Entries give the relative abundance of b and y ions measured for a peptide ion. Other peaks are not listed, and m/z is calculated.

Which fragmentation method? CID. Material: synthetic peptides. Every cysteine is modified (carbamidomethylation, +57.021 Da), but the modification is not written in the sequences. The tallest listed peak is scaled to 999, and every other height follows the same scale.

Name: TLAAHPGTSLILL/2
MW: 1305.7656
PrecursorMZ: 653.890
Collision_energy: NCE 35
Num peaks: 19
215.139 10 b2
245.186 120 y2
358.270 10 y3
475.787 50 y9^2+
494.272 30 b5
511.306 10 y10^2+
531.801 220 b11^2+
546.824 90 y11^2+
588.343 999 b12^2+
603.366 20 y12^2+
749.394 20 b8
813.508 30 y8
836.426 10 b9
949.510 80 b10
950.567 70 y9
1021.604 20 y10
1062.594 450 b11
1092.641 50 y11
1175.678 30 b12

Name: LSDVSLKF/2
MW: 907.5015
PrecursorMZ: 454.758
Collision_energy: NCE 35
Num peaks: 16
166.086 666 y1
201.123 285 b2
294.181 174 y2
316.150 190 b3
354.700 16 y6^2+
372.219 111 b7^2+
398.216 48 y7^2+
407.265 127 y3
415.219 222 b4
494.297 555 y4
502.251 79 b5
593.366 254 y5
615.335 317 b6
708.393 999 y6
743.430 602 b7
795.425 333 y7

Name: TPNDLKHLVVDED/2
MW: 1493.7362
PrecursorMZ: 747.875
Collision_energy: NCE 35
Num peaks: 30
263.087 43 y2
313.151 21 b3
335.182 11 b6^2+
378.114 64 y3
413.701 21 y7^2+
428.178 118 b4
460.253 64 b8^2+
477.183 161 y4
509.788 236 b9^2+
534.290 32 y9^2+
541.262 161 b5
559.322 730 b10^2+
576.251 129 y5
591.804 129 y10^2+
616.835 730 b11^2+
648.825 226 y11^2+
669.357 140 b6
681.357 999 b12^2+
689.335 172 y6
697.352 183 y12^2+
806.416 75 b7
826.394 183 y7
919.500 301 b8
954.489 150 y8
1018.568 569 b9
1067.573 107 y9
1117.636 311 b10
1182.600 43 y10
1232.663 75 b11
1296.643 43 y11

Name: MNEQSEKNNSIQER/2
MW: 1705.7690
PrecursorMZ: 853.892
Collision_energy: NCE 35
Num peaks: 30
246.091 34 b2
304.162 52 y2
375.133 103 b3
432.220 310 y3
481.206 17 b8^2+
494.762 52 y8^2+
503.192 138 b4
538.227 34 b9^2+
545.304 293 y4
581.743 34 b10^2+
590.224 69 b5
632.336 327 y5
666.829 310 y11^2+
702.315 103 b12^2+
719.266 172 b6
731.350 413 y12^2+
746.379 740 y6
788.372 241 y13^2+
860.422 723 y7
961.404 190 b8
988.517 999 y8
1075.447 121 b9
1117.560 465 y9
1162.479 52 b10
1204.592 810 y10
1275.563 138 b11
1332.650 121 y11
1403.622 69 b12
1461.693 69 y12
1532.665 138 b13

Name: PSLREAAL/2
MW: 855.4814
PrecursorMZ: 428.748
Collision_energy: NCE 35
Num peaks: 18
132.102 140 y1
185.092 100 b2
203.139 130 y2
227.642 100 b4^2+
274.176 10 y3
280.164 40 y5^2+
292.164 80 b5^2+
298.176 30 b3
327.682 310 b6^2+
363.201 999 b7^2+
403.219 10 y4
454.277 110 b4
559.320 120 y5
583.320 70 b5
654.357 360 b6
672.404 330 y6
725.394 729 b7
759.436 390 y7

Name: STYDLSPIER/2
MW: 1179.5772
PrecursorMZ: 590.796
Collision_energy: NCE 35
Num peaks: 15
189.087 40 b2
304.162 20 y2
352.150 10 b3
467.177 130 b4
496.756 430 y8^2+
514.298 490 y4
547.280 10 y9^2+
580.261 380 b5
601.330 999 y5
667.293 210 b6
714.414 230 y6
829.441 270 y7
877.430 10 b8
992.505 270 y8
1006.473 30 b9

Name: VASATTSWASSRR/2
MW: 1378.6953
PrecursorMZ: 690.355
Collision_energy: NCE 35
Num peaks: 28
258.145 132 b3
329.182 44 b4
331.220 77 y2
381.704 33 y6^2+
418.252 77 y3
425.220 132 y7^2+
430.230 99 b5
475.744 154 y8^2+
505.284 165 y4
526.268 285 y9^2+
531.277 66 b6
561.786 428 y10^2+
576.321 220 y5
603.299 77 b12^2+
605.302 944 y11^2+
618.309 55 b7
640.821 626 y12^2+
762.401 230 y6
804.389 55 b8
849.433 209 y7
875.426 121 b9
950.480 176 y8
962.458 55 b10
1049.490 22 b11
1051.528 121 y9
1122.565 22 y10
1205.591 999 b12
1209.597 66 y11

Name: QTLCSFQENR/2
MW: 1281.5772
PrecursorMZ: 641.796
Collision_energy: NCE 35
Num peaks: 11
230.114 67 b2
289.162 266 y2
343.198 200 b3
418.204 466 y3
470.701 466 y7^2+
527.243 200 y8^2+
546.263 599 y4
693.331 400 y5
780.363 999 y6
940.394 466 y7
1053.478 266 y8

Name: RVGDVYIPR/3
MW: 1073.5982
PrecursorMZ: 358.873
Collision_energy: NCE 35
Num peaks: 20
128.592 10 b2^2+
136.589 270 y2^2+
175.119 140 y1
193.132 90 y3^2+
264.150 140 b5^2+
272.172 769 y2
274.663 709 y4^2+
313.198 20 b3
324.197 60 y5^2+
345.682 569 b6^2+
381.711 10 y6^2+
385.256 989 y3
402.224 959 b7^2+
428.225 460 b4
450.751 10 b8^2+
459.756 20 y8^2+
527.294 999 b5
548.319 619 y4
690.357 350 b6
803.441 10 b7

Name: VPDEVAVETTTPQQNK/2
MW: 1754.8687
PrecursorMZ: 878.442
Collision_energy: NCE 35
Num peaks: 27
261.156 20 y2
312.155 30 b3
389.214 40 y3
441.198 260 b4
517.273 20 y4
540.266 150 b5
611.304 370 b6
614.326 999 y5
710.372 250 b7
715.373 420 y6
722.868 40 y13^2+
816.421 290 y7
828.907 120 y15^2+
839.415 230 b8
917.469 529 y8
940.462 50 b9
1041.510 40 b10
1046.511 869 y9
1142.558 70 b11
1145.580 460 y10
1216.617 569 y11
1315.685 110 y12
1367.669 30 b13
1444.728 30 y13
1495.728 40 b14
1559.755 40 y14
1609.770 20 b15

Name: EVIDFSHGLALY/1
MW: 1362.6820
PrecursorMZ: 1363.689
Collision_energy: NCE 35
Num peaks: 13
604.298 10 b5
673.367 150 y6
691.330 10 b6
760.399 70 y7
828.389 130 b7
885.410 240 b8
907.467 120 y8
998.494 569 b9
1022.494 70 y9
1069.531 879 b10
1135.578 60 y10
1182.615 999 b11
1234.647 20 y11